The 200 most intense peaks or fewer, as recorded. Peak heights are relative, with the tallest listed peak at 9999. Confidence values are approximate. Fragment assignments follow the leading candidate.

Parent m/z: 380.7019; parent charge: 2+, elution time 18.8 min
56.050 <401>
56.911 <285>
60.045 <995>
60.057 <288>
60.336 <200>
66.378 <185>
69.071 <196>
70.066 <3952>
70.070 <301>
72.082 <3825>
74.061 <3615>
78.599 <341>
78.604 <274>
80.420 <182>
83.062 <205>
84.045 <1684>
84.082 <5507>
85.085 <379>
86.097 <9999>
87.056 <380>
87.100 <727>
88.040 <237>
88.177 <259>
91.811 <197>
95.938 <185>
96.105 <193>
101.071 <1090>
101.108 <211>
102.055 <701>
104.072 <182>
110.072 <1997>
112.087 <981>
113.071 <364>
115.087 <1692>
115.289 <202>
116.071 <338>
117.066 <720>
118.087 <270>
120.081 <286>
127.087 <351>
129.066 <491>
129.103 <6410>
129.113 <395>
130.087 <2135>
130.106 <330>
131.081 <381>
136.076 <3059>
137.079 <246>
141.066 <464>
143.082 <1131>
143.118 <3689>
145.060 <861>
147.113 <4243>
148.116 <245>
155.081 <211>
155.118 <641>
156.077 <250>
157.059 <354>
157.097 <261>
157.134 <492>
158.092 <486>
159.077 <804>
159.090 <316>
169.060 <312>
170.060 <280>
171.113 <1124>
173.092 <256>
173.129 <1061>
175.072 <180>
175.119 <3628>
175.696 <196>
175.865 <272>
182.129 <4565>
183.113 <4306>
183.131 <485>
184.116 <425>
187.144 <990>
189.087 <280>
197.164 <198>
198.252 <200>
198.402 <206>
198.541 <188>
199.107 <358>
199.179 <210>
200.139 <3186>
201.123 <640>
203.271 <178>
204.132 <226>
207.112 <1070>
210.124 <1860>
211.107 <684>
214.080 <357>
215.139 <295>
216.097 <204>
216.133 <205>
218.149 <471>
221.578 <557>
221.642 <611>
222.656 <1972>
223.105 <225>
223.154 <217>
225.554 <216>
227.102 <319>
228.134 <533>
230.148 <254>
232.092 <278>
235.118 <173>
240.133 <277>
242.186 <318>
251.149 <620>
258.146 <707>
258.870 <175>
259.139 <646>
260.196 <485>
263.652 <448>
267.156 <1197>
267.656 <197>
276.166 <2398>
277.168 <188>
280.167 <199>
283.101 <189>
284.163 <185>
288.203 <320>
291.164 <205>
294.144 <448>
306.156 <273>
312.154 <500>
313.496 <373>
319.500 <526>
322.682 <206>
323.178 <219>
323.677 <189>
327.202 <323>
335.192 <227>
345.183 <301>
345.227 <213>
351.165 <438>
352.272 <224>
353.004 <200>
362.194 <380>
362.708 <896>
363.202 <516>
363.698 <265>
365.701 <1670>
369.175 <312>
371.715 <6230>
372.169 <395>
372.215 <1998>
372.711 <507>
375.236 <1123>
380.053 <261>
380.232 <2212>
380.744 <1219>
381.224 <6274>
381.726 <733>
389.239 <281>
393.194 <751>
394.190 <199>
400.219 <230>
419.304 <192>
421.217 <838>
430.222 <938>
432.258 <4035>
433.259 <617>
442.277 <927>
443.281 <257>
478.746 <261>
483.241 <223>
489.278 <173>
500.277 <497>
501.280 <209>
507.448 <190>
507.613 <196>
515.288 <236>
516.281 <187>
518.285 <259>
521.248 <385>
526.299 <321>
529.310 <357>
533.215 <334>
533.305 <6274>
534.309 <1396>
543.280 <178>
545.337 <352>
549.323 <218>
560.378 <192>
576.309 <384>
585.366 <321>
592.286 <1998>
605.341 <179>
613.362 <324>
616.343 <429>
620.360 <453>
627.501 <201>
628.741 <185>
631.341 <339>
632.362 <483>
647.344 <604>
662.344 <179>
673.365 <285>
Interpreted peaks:
y1	175.119
y2	288.203
y3	345.227
y4	442.277
y4++	221.642
y5	529.310
y6	616.343
y7	673.365
b2	145.060
b3	232.092
y1-NH3	158.092
b3-H2O	214.080
a1	60.045
a2	117.066
imm. P	70.066
imm. L/I	86.097
imm. R-NH3	112.087
imm. R	129.113
imm. L/I isotope	87.100
y4 isotope	443.281
Sequence: SGSSPGLR (prob. 0.98)
Error: +2.3 ppm; Explained intensity: 15%; Bonds covered: 7 of 7; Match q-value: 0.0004; Species: Homo sapiens; Residues whose order the peaks leave open: none

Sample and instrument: The sample under study is from Homo sapiens. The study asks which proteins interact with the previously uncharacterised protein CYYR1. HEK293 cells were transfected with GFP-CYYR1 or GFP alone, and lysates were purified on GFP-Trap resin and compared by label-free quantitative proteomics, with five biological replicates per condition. Sample details: strain: HEK293; material: cell lysate; extract: GFP-Trap affinity pull-down. Proteins were proteolysed with trypsin. The fragmentation method was HCD, and the measurements were made on Q Exactive HF-X.